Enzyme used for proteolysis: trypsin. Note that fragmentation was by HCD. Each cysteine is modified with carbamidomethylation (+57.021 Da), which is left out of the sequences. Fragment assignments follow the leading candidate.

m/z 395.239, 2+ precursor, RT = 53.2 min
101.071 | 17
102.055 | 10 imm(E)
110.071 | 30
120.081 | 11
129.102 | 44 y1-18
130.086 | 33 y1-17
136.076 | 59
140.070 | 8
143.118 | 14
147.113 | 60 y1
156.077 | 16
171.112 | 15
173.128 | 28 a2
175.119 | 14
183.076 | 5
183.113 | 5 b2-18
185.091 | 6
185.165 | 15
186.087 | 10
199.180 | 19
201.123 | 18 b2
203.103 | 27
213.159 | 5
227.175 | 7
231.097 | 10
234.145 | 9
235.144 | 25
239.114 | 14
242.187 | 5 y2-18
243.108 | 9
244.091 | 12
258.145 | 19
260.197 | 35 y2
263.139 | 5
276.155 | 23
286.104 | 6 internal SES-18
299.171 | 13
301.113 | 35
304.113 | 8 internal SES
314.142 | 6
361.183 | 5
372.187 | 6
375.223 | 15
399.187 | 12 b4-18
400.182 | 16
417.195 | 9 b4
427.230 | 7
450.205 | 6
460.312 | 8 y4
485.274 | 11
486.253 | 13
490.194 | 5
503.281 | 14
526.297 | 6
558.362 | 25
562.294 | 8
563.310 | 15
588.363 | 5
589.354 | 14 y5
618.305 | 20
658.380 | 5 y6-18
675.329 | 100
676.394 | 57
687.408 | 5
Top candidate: LSESILK 0.55; ISESLIK 0.45